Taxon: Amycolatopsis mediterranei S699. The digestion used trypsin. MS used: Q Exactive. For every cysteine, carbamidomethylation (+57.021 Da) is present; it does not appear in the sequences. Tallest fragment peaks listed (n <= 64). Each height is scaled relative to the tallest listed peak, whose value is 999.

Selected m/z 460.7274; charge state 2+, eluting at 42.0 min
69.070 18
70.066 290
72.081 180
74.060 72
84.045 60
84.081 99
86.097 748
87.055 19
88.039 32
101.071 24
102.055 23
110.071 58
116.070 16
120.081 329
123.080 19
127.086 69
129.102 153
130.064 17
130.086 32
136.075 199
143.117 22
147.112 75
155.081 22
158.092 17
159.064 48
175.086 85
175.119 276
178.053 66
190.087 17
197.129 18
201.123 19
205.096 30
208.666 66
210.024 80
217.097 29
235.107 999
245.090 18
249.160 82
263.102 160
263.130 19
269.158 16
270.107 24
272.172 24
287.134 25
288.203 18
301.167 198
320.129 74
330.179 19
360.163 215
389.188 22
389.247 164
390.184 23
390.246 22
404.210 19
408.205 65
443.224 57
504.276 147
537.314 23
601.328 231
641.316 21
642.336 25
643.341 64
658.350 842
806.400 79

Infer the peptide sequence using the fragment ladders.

A neutral mass of 919.440 Da follows from the precursor at m/z 460.7274 with charge 2+.

For the y series, read from the C-terminus and start from water plus a proton (19.018):
y1 175.119: +156.101 = R
y2 288.203: +113.084 = L/I
y3 389.247: +101.044 = T
y4 504.276: +115.029 = D
y5 601.328: +97.052 = P
y6 658.350: +57.022 = G
Delta (MH+ - last y): 262.10 = a gap (could be D + F, or M + M, in either order)

Start at 1.007 (a proton) and follow the b series from the N-terminus:
b2 263.102: +262.095 = a gap (could be D + F, or M + M, in either order)
b3 320.129: +57.027 = G

Sequence with mass gaps: (262.095 Da)GPDTLR. Leu and Ile weigh the same, so both are written L.

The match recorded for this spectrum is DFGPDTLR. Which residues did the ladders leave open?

262.095 = DF (calculated 262.095)
Calculated mass 919.440 Da; observed 919.440 Da.

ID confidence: very high, 99%
Annotation: a2+ 235.107, y6+ 658.350, immonium L/I 86.097, immonium F 120.081, immonium P 70.066, y1+ 175.119, y5+ 601.328, y5++ 301.167, y3+ 389.247, b2+ 263.102, y4+ 504.276, b3+ 320.129, immonium T 74.060, int. GP-CO 127.086, a1+ 88.039, int. FG 205.096, int. GPD 270.107, int. GP 155.081, y6-NH3+ 641.316, b2-H2O+ 245.090, y2+ 288.203, y1-NH3+ 158.092